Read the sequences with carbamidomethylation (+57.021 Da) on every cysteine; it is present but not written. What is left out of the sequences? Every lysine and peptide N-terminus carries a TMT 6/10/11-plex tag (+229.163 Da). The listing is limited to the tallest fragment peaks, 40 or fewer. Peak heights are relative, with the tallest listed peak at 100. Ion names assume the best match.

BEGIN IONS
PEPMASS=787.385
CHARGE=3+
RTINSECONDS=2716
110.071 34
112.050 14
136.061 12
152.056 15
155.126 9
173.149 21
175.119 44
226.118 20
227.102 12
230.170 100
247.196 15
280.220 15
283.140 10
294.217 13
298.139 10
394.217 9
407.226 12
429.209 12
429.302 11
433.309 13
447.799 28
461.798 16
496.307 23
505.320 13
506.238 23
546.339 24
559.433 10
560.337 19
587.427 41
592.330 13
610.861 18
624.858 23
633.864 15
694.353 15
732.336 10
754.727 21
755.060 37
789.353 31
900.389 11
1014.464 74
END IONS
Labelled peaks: 175.119 = y1 +R, 506.238 = y4 +AME, 732.336 = y6 +PE, 789.353 = y7 +G, 1014.464 = y9 +PQ, 587.427 = b1 +K, 294.217 = b1^2, 461.798 = b4^2 +PTH, 900.389 = y8-NH3, 496.307 = b5-H3PO4^2, 560.337 = b6-H3PO4^2, 624.858 = b7-H3PO4^2, 559.433 = a1, 754.727 = p-H3PO4^3, 226.118 = internal PQ, 227.102 = internal EP, 283.140 = internal PQG, 298.139 = internal PEA, 110.071 = imm(H), 230.170 = intact tag, 755.060 = p-H3PO4^3 iso1
Putative peptide: KPTHS(ph)QEPQGPEAMER
Chance of being right: 95%
Calculated monoisotopic mass: 2359.1397 Da
Explained intensity: 67%
Bonds covered: 7 of 15
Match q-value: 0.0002
From protein: DNA-directed RNA polymerase I subunit RPA1 (POLR1A, O95602)
Location: 1485-1500
Organism: Homo sapiens
Stretches of unproven order: P2-H4, S5-E7, P8-Q9, P11-E12, A13-E15

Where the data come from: The sample was taken from Homo sapiens. Enzymatic digestion was performed using trypsin. These spectra were measured on Q Exactive.